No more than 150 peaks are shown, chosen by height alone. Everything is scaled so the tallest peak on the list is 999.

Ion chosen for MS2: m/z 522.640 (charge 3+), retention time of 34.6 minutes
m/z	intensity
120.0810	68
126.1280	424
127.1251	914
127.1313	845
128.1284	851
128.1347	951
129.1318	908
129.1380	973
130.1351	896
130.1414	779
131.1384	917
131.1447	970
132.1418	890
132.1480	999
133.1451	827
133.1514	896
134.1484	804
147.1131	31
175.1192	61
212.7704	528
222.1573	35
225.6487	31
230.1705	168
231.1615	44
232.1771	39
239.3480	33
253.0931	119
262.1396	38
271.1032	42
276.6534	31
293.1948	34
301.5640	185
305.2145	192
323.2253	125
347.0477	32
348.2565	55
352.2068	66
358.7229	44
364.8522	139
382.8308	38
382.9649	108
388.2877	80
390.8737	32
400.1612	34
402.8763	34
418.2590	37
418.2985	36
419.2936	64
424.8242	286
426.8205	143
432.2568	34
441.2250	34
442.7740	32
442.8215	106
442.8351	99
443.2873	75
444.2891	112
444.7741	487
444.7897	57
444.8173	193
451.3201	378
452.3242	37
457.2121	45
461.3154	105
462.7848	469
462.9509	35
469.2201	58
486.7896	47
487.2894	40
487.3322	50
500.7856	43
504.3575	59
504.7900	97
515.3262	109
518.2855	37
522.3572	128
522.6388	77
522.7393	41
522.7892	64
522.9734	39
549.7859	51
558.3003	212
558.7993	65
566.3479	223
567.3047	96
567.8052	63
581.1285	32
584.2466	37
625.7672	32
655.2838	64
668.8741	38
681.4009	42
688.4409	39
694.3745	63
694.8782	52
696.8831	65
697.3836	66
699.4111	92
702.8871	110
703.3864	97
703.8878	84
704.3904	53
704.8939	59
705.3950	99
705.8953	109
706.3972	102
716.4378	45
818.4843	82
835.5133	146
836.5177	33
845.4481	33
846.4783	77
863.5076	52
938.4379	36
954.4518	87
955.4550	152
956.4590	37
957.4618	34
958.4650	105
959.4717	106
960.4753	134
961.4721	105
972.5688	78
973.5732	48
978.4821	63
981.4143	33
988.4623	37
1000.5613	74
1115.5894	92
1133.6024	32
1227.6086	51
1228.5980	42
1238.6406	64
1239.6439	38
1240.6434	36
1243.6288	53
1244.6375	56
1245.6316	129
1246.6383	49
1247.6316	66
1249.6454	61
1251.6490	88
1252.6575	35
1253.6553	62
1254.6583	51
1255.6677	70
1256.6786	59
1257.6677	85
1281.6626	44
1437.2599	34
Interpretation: (tmtpro)-RAPSFHDK(tmtpro) - near certain, 98%
Modifications: a TMTpro tag on the N-terminus and a TMTpro tag on K8; Chemical formula: C58[13C]14H114N16[15N]4O18; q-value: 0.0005; Source protein: Cytochrome c oxidase subunit 7B, mitochondrial (Cox7b, P56393); Residues whose order the peaks leave open: A2-S4
Fragment annotation: 120.0810 (imm(F)) | 126.1280 (reporter ion) | 127.1251 (reporter ion) | 127.1313 (reporter ion) | 128.1284 (reporter ion) | 128.1347 (reporter ion) | 129.1318 (reporter ion) | 129.1380 (reporter ion) | 130.1351 (reporter ion) | 130.1414 (reporter ion) | 131.1384 (reporter ion) | 131.1447 (reporter ion) | 132.1418 (reporter ion) | 132.1480 (reporter ion) | 133.1451 (reporter ion) | 133.1514 (reporter ion) | 134.1484 (reporter ion) | 231.1615 (b1²⁺) | 305.2145 (cleaved tag) | 352.2068 (y3²⁺) | 358.7229 (b4²⁺) | 432.2568 (b5²⁺) | 451.3201 (y1) | 452.3242 (y1+i) | 461.3154 (b1) | 500.7856 (b6²⁺) | 504.3575 (a2) | 515.3262 (b2-NH3) | 522.6388 (parent³⁺) | 522.9734 (parent³⁺+i) | 549.7859 (b7-NH3²⁺) | 558.3003 (b7²⁺) | 558.7993 (b7²⁺+i) | 566.3479 (y2) | 688.4409 (a4) | 699.4111 (b4-NH3) | 716.4378 (b4) | 835.5133 (a5) | 836.5177 (a5+i) | 846.4783 (b5-NH3) | 863.5076 (b5) | 972.5688 (a6) | 973.5732 (a6+i) | 1000.5613 (b6) | 1115.5894 (b7)

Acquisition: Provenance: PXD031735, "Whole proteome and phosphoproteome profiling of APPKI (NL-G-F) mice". Species of origin: Mus musculus. Conditions of this sample: material: brain. Digested with trypsin. Mass spectrometer Q Exactive HF, fragmentation HCD.